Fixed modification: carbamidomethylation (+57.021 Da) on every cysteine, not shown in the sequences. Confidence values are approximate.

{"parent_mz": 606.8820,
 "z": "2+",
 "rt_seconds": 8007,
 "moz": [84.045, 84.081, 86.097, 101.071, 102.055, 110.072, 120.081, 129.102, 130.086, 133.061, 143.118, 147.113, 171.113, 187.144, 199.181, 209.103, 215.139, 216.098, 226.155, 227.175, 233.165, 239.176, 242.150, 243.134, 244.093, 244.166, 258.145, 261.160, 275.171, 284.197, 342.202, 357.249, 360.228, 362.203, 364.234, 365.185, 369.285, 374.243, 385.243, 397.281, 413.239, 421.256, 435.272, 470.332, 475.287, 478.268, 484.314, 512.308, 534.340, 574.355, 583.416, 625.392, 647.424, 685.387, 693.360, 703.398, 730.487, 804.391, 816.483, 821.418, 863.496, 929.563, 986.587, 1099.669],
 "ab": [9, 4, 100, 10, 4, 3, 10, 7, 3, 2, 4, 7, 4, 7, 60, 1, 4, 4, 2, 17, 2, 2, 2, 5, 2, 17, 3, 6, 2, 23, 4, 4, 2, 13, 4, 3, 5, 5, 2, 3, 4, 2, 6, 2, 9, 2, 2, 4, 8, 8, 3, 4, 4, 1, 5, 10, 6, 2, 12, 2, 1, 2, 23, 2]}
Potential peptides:
1) LIGLLEVLSQK, probability 99%
PTMs: none | Molecular formula: C56H101N13O16 | Monoisotopic mass: 1211.7489 Da | Mass error: +0.4 ppm | Matched intensity: 73% | Bonds covered: 10 of 10 | Observed mass: 1211.749 Da
What each peak is: imm(E-H2O) at 84.045 | imm(K-NH3) at 84.081 | imm(L/I) at 86.097 | imm(Q) at 101.071 | imm(E) at 102.055 | y1-H2O+ at 129.102 | y1-NH3+ at 130.086 | int. IG-CO at 143.118 | y1+ at 147.113 | int. IG at 171.113 | a2+ at 199.181 | int. SQ at 216.098 | b2+ at 227.175 | int. LE at 243.134 | y2-NH3+ at 258.145 | y2+ at 275.171 | b3+ at 284.197 | int. LEV at 342.202 | y3+ at 362.203 | a4+ at 369.285 | b4+ at 397.281 | int. GLLE at 413.239 | y4+ at 475.287 | y5+ at 574.355 | y6-H2O+ at 685.387 | y6+ at 703.398 | y7+ at 816.483 | y8+ at 929.563 | y9+ at 986.587 | y10+ at 1099.669
Likely co-fragmented peptide: TLQGLEIELQSQLSMK/3 at m/z 606.66, with b2+ at 215.139 | y3+ at 365.185 | y4+ at 478.268 | y6+ at 693.360 | y7+ at 821.418

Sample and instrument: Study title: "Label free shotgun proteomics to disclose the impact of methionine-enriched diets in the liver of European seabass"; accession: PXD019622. Organism: Dicentrarchus labrax. Liver protein extracted in urea/thiourea/CHAPS, 2-D cleanup, SP3 preparation, Trypsin/LysC digestion; nanoLC on 50 cm C18 EASY-Spray column coupled to Q Exactive, positive DDA top-10 HCD; TOP3 precursor-intensity label-free quantification. The sample: material: liver; time: 85 days of feeding. The protease used was trypsin. The measurements were made on Q Exactive.